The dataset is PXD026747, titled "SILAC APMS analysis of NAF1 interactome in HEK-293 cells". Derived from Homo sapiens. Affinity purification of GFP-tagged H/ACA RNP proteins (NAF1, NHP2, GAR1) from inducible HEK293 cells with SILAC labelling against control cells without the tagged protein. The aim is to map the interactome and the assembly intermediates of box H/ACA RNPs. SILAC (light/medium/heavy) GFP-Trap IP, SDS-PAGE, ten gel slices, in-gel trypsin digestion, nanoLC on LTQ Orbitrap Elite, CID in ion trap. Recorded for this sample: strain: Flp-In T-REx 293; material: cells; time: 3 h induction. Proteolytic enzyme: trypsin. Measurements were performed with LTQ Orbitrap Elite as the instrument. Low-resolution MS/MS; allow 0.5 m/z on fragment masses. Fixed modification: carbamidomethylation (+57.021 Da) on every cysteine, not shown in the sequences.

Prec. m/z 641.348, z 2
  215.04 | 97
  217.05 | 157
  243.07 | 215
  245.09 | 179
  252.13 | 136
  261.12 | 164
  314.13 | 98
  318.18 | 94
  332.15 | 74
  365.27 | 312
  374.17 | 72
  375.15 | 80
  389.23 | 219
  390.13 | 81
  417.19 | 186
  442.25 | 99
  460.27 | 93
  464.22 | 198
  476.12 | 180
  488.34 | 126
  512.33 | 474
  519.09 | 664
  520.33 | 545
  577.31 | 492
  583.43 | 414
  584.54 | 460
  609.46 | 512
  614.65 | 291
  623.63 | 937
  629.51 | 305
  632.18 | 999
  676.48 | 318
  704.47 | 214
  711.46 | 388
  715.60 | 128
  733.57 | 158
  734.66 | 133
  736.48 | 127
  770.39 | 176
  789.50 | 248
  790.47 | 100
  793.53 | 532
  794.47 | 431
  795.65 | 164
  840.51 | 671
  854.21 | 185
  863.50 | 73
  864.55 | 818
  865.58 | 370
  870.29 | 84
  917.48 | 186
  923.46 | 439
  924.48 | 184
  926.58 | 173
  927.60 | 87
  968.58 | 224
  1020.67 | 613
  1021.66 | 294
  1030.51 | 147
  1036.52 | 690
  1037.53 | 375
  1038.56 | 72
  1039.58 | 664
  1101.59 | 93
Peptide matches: {"LEAQEQAFLAR(+6.02)": 0.99}
Elemental formula: C50[13C]6H90N16O18 | Cleavages seen: 9 of 10 | Source protein: G patch domain-containing protein 4 (GPATCH4, Q5T3I0) | Precursor neutral mass: 1280.681 Da | Order not shown by the fragments: L1-E2
Peak labels:
- 252.13: y2
- 365.27: y3
- 512.33: y4
- 583.43: y5
- 711.46: y6
- 840.51: y7
- 968.58: y8
- 1039.58: y9
- 243.07: b2
- 314.13: b3
- 442.25: b4
- 770.39: b7
- 917.48: b8
- 1030.51: b9
- 1101.59: b10
- 632.18: precursor-H2O^2